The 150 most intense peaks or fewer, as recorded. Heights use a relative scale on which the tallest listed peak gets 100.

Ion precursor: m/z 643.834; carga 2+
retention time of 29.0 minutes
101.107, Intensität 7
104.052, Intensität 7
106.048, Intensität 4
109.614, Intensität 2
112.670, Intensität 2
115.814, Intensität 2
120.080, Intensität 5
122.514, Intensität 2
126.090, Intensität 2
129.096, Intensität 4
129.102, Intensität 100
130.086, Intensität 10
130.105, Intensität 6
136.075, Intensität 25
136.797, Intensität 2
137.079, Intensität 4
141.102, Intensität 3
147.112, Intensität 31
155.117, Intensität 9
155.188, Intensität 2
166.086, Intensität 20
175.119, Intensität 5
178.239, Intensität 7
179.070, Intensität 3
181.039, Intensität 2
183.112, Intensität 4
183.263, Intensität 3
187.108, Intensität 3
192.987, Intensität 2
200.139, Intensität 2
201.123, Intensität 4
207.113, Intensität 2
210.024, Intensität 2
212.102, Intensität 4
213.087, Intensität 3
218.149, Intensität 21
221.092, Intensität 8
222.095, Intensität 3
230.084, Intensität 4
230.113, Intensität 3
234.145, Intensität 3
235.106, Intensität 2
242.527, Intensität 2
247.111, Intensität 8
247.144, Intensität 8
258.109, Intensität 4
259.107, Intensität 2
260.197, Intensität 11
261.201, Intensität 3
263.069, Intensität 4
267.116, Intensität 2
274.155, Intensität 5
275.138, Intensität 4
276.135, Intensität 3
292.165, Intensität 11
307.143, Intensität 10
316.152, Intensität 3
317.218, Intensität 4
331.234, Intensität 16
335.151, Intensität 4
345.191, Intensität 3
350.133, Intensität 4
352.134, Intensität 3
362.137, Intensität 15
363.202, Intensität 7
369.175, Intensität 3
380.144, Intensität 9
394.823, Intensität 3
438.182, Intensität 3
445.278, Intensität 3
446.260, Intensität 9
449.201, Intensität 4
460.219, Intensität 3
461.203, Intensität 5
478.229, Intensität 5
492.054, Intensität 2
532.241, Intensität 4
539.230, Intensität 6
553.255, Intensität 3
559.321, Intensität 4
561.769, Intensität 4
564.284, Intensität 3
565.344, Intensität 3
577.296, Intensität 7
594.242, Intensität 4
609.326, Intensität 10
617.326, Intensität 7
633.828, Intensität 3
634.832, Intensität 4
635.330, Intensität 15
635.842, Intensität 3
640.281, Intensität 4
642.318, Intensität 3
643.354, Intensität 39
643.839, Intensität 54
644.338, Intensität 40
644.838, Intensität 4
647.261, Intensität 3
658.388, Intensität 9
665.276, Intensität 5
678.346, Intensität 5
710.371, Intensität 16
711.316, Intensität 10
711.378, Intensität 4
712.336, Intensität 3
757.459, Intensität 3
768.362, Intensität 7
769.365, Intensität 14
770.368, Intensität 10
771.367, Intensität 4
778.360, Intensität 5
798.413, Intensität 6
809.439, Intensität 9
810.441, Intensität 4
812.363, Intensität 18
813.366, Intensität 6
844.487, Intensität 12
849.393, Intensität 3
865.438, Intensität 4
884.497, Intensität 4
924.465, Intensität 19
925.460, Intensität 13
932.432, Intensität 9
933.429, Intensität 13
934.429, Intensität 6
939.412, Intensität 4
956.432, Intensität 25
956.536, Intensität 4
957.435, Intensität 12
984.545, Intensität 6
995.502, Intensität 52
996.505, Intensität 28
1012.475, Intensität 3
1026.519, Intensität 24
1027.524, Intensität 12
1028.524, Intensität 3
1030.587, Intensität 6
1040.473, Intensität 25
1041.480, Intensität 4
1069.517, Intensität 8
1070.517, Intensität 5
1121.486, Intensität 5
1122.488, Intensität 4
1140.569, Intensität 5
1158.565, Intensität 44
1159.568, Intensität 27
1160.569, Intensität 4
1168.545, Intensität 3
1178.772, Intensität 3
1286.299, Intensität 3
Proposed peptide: KYADVTYDIAK - 0.99
Calculated monoisotopic mass: 1285.6554 Da; Share of listed intensity explained: 47%; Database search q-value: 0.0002; Protein: Phosphoribosylformylglycinamidine synthase (purL, A0A2G8IAN7); Protein's organism: Prevotella intermedia; Neutral mass: 1285.653 Da; Residues the ladder does not order: none
Peaks accounted for:
129.10	y1-18
995.50	y9
1158.57	y10
147.11	y1
996.51	y9 isotope
1159.57	y10 isotope
956.43	b8
136.08	Imm-Y
218.15	y2
924.47	y8
710.37	y6
331.23	y3
925.46	y8 isotope
957.44	b8 isotope
292.17	b2
130.09	y1-17
609.33	y5
446.26	y4
809.44	y7
380.14	int. TYD
1069.52	b9
101.11	a1
577.30	b5
363.20	b3
130.11	y1-18 isotope
1070.52	b9 isotope
274.16	b2-18
678.35	b6
461.20	b4-17
478.23	b4
810.44	y7 isotope
711.38	y6 isotope
939.41	b8-17
137.08	Imm-Y isotope
201.12	y2-17
449.20	int. YADV
350.13	int. YAD
1160.57	y10 2nd isotope
275.14	b2-17
634.83	parent-18^2+
460.22	b4-18
345.19	b3-18
316.15	int. DVT
235.11	int. YA
200.14	y2-18
207.11	int. YA-28
Likely co-fragmented peptide: VM(ox)DLTATTMC(cam)K, 2+, precursor 643.79. Ions: b2 247.11, y2 307.14, b3 362.14, y3 438.18, y4 539.23, y5 640.28, y6 711.32, y7 812.36, y9 1040.47

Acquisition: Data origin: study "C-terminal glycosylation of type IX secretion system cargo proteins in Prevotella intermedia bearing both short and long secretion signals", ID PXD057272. Sample species: Prevotella intermedia ATCC 25611 = DSM 20706. Sample details: strain: ATCC 25611; medium: brain-heart infusion and tryptic soy broth with hemin, vitamin K and cysteine; time: 24 h growth. The digestion used trypsin. MS2 spectra: HCD, acquired on Orbitrap Fusion Lumos.